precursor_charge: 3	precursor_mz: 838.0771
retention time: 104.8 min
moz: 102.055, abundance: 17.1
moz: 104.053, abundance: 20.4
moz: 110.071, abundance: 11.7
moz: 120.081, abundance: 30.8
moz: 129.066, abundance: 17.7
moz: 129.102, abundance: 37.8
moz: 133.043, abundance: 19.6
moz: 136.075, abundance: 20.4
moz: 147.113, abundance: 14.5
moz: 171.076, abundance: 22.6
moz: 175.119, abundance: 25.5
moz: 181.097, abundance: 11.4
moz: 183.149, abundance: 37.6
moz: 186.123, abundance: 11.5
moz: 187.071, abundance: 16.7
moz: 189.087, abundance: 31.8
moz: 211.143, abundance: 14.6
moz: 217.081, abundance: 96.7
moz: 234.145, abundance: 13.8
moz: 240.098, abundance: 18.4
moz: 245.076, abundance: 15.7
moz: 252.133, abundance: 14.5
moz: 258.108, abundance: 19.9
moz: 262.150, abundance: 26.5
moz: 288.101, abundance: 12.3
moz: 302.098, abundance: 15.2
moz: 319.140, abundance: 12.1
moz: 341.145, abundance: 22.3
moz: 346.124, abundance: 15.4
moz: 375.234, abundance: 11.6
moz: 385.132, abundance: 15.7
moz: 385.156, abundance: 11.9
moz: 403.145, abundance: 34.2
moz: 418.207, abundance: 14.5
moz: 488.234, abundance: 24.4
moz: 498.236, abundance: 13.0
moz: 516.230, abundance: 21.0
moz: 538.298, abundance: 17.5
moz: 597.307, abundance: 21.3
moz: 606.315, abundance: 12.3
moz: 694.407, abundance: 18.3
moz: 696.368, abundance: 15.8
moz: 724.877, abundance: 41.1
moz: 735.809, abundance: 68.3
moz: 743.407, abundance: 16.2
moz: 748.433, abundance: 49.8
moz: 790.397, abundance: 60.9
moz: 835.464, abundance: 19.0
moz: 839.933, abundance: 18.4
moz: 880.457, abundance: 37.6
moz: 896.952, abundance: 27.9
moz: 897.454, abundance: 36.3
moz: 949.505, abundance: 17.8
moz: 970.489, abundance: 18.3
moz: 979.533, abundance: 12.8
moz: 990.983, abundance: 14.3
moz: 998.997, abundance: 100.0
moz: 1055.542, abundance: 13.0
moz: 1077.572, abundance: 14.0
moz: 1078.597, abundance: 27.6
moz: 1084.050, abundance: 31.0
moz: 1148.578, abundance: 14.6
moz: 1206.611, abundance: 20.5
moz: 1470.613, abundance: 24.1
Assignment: TDEGLGFNVMGGKEQNSPIYISR
Confidence: 99%
Mods: none
Elemental formula: C108H170N30O37S
Mass error: +1.2 ppm
Protein's organism: Homo sapiens
Precursor neutral mass: 2511.209 Da
Residues whose order the peaks leave open: T1-D2, G12-K13, P18-I19
Identified fragments: 175.119 [y1] | 262.150 [y2] | 375.234 [y3] | 538.298 [y4] | 748.433 [y6] | 835.464 [y7] | 949.505 [y8] | 1077.572 [y9] | 1206.611 [y10] | 696.368 [y12^2+] | 724.877 [y13^2+] | 790.397 [y14^2+] | 839.933 [y15^2+] | 896.952 [y16^2+] | 970.489 [y17^2+] | 998.997 [y18^2+] | 1055.542 [y19^2+] | 1084.050 [y20^2+] | 1148.578 [y21^2+] | 217.081 [b2] | 346.124 [b3] | 403.145 [b4] | 516.230 [b5] | 385.132 [b4-18] | 189.087 [a2] | 488.234 [a5] | 183.149 [int. PI-28] | 186.123 [int. GK] | 187.071 [int. EG] | 211.143 [int. PI] | 240.098 [int. EQ-18] | 245.076 [int. DE] | 258.108 [int. EQ] | 302.098 [int. DEG] | 319.140 [int. GFN] | 418.207 [int. GFNV] | 102.055 [Imm-E] | 104.053 [Imm-M] | 120.081 [Imm-F] | 136.075 [Imm-Y] | 897.454 [y16^2+ isotope]

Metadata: Material from Homo sapiens was analysed. Experimental condition: method: strong cation exchange fractionation; extract: strong cation exchange peptide fraction; fraction: SCX fraction 5. The proteins underwent trypsin digestion. Fragmentation method: HCD.